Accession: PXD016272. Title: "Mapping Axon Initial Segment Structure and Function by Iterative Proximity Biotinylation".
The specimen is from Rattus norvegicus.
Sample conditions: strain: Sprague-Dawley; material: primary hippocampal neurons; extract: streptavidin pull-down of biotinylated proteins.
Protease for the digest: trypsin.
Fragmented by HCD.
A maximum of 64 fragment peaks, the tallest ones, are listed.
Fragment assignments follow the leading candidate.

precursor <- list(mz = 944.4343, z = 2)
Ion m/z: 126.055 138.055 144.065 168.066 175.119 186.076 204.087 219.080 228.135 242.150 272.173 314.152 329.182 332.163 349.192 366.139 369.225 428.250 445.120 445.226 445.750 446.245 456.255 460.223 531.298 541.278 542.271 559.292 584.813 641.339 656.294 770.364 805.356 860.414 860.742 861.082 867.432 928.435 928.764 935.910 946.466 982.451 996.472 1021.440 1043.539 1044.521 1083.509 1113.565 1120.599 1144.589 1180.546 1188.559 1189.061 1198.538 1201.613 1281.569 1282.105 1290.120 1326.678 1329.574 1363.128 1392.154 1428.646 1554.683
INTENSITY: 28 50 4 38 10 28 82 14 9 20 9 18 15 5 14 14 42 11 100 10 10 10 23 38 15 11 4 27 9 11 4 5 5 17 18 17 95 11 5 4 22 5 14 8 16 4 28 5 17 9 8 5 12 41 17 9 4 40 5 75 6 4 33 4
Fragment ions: y1 +R (175.119) | y2 +P (272.173) | y3 +P (369.225) | y4 +S (456.255) | y6 +GQ (641.339) | y8 +PE (867.432) | y9 +E (996.472) | y10 +S (1083.509) | y11 +D (1198.538) | y12 +M (1329.574) | y13 +V (1428.646) | b2 +MS (219.080) | b3 +L (332.163) | b4 +Q (460.223) | b5 +V (559.292) | b7 +MD (805.356) | b9 +SE (1021.440) | y12-H2O++ (656.294) | b3-H2O (314.152) | b5-H2O (541.278) | b5-NH3 (542.271) | a5 (531.298) | p-NH3++ (935.910) | internal-QV (228.135) | internal-LQ (242.150) | internal-SLQ (329.182) | internal-SLQV (428.250)
Top hit: MSLQVMDSEPEGQSPPR
Confidence in the match: near certain
PTMs: none; Chemical formula: C77H126N22O29S2; Calculated monoisotopic mass: 1886.8502 Da; Mass error: +2.0 ppm; Explained intensity: 47%; Backbone bonds with an ion: 13 of 16; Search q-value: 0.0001; From protein: Phospholipid phosphatase-related protein type 4 (Plppr4, Q7TMB7); Location: 461-477; Observed mass: 1886.854 Da